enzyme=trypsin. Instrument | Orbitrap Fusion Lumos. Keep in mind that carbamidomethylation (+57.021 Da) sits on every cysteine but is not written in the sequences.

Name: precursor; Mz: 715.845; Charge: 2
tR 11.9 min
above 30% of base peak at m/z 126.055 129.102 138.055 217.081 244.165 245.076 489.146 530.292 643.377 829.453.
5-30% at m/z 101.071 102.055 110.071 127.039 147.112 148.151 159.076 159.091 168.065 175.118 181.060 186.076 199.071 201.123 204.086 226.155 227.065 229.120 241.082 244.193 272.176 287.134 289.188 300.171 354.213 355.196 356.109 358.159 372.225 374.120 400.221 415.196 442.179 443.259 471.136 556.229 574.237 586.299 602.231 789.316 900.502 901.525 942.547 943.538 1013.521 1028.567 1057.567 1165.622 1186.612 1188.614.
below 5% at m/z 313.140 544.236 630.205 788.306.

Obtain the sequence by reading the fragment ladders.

The neutral mass is 1429.675 Da for the 2+ precursor at m/z 715.845.

y ladder, read from the C-terminal end, beginning with water plus a proton (19.018):
y1 147.112: +128.094 = K
y2 244.165: +97.053 = P
y3 372.225: +128.060 = Q
y4 443.259: +71.034 = A
y5 530.292: +87.033 = S
y6 643.377: +113.085 = L/I
y7 829.453: +186.076 = W
y8 942.547: +113.094 = L/I
y9 1057.567: +115.020 = D
y10 1186.612: +129.045 = E
Subtracting the last y ion from MH+: 244.07 = maybe D + E, or M(+15.99) + P; order not shown

b fragments, read from the N-terminus, starting with one proton (1.007):
b2 245.076: +244.069 = maybe D + E, or M(+15.99) + P; order not shown
b3 374.120: +129.044 = E
b4 489.146: +115.026 = D
b5 602.231: +113.085 = L/I
b6 788.306: +186.075 = W

Reading, N- to C-terminus: <gap 244.069>EDLWLSAQPK (unresolved stretches are given as masses). Each L may be isoleucine.

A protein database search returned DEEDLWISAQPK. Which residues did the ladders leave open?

DE accounts for the 244.069 gap (calc. 244.070).
The whole peptide comes to 1429.673 Da, against 1429.675 measured.

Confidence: 99%
Assignments: y1+ 147.112 | y2+ 244.165 | y3+ 372.225 | y4+ 443.259 | y5+ 530.292 | y6+ 643.377 | y7+ 829.453 | y8+ 942.547 | y9+ 1057.567 | y10+ 1186.612 | b2+ 245.076 | b3+ 374.120 | b4+ 489.146 | b5+ 602.231 | b6+ 788.306 | y1-H2O+ 129.102 | y2-H2O+ 226.155 | y3-H2O+ 354.213 | y3-NH3+ 355.196 | b2-H2O+ 227.065 | b3-H2O+ 356.109 | b4-H2O+ 471.136 | a2+ 217.081 | a5+ 574.237 | int. SA 159.076 | int. IS 201.123 | int. DL 229.120 | int. LW-CO 272.176 | int. SAQ 287.134 | int. LW 300.171 | int. EDL 358.159 | int. ISAQ 400.221 | int. DLW 415.196 | int. EDLW 544.236 | Q immonium 101.071 | E immonium 102.055 | W immonium 159.091